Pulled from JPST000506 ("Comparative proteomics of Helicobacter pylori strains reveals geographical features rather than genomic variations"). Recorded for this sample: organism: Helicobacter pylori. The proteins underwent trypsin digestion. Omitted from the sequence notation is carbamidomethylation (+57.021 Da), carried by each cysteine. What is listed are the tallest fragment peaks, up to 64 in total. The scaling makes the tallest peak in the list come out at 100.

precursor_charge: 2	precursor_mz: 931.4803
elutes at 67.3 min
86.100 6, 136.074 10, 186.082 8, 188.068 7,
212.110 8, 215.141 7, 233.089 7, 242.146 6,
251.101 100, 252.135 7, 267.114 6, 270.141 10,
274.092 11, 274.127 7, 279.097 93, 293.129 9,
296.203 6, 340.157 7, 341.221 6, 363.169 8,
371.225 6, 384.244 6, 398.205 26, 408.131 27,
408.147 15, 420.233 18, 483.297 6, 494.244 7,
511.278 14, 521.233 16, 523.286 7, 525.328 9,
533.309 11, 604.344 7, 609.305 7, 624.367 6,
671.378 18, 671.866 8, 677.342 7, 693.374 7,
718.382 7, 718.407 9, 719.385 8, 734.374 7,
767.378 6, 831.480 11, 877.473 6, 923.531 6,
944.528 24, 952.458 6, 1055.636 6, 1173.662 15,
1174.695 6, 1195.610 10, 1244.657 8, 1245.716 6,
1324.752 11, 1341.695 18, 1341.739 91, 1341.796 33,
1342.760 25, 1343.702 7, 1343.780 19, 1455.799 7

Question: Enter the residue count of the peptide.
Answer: A total of 16 residues.

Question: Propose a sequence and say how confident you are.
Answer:
- DYELPATQLLNALCLK, 0.99

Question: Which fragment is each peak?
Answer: a(2) at 251.10; b(2) at 279.10; y(12) at 1341.74; internal PATQ at 398.21; y(3) at 420.23; y(12)(2+) at 671.38; b(4) at 521.23; b(3) at 408.15; y(10) at 1173.66; y(4) at 533.31; y(7) at 831.48; y(12)-NH3 at 1324.75; internal PAT at 270.14; Imm-Y at 136.07; y(6) at 718.38; y(5) at 604.34; internal PAT-H2O at 252.14; internal PATQLL at 624.37